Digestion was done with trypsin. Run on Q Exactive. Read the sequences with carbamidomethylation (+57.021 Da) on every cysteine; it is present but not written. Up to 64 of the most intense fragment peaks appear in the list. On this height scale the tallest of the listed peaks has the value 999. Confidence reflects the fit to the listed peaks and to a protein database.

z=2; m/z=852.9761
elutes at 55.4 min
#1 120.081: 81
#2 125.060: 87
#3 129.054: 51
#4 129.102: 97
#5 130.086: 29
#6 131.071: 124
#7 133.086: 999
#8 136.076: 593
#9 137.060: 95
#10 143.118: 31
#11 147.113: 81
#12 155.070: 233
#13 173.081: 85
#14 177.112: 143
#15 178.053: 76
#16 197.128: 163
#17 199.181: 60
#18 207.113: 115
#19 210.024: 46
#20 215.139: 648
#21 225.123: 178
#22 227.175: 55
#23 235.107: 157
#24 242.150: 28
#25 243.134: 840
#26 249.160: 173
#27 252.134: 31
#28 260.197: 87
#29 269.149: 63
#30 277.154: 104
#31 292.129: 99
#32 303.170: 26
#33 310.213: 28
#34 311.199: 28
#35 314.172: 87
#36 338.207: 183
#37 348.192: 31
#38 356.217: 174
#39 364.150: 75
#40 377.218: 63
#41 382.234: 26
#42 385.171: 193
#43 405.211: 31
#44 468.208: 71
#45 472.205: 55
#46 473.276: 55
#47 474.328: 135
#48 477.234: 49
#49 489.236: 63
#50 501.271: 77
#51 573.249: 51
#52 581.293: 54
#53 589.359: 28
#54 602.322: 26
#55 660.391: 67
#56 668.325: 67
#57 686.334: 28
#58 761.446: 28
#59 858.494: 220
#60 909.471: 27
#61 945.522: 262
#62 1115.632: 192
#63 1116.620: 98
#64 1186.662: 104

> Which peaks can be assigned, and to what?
{"y1 +K": 147.113, "y2 +L": 260.197, "y4 +TI": 474.328, "y5 +D": 589.359, "y6 +A": 660.391, "y7 +T": 761.446, "y8 +P": 858.494, "y9 +S": 945.522, "y11 +GI": 1115.632, "y12 +A": 1186.662, "b2 +EL": 243.134, "b3 +L": 356.217, "y1-18": 129.102, "y1-17": 130.086, "b2-18": 225.123, "b3-18": 338.207, "b4-18": 501.271, "a2": 215.139, "int LL-28": 199.181, "int YA-28": 207.113, "int LL": 227.175, "int YA": 235.107, "int AGI": 242.150, "int LY-28": 249.160, "int LY": 277.154, "int YAG": 292.129, "int LYA": 348.192, "int PTAD": 385.171, "int LYAG": 405.211, "Imm-Y": 136.076}

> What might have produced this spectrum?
{"ELLYAGISPTADTILK": "99%"}